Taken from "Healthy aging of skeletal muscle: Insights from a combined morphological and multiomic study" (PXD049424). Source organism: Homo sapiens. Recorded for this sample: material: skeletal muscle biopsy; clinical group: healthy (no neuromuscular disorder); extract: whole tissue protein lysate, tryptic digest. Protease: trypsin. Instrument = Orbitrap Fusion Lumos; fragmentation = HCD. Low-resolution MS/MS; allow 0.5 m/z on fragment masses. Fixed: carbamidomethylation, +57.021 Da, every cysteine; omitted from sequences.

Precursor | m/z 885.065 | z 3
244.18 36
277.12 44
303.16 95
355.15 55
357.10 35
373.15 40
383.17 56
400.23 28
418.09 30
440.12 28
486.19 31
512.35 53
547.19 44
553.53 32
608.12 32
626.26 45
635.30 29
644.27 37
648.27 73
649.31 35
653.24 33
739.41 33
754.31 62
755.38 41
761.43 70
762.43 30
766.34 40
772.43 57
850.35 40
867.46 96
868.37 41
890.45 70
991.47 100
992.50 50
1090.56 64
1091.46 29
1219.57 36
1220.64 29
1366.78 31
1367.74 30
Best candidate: CNYTNIQETYFEVTELTEDQR (99%)
Mods: only the fixed ones | Bond coverage: 12 of 20 | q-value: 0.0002 | Protein match: Titin (TTN, Q8WZ42) | Position in protein: 26661-26681 | Residues the ladder does not order: C1-N5, Q7-Y10, Q20-R21
Annotation:
y8	991.47
y2	303.16
y5	648.27
y7	890.45
y6	761.43
y9	1090.56
y8 isotope	992.50
y4	547.19
b6	766.34
b10++	644.27
y10	1219.57
y5 isotope	649.31
b5	653.24
y11	1366.78
y11 isotope	1367.74
y3	418.09
y6 isotope	762.43
y9 isotope	1091.46
b10-H2O++ or b5-H2O	635.30
y10 isotope	1220.64
y3-H2O	400.23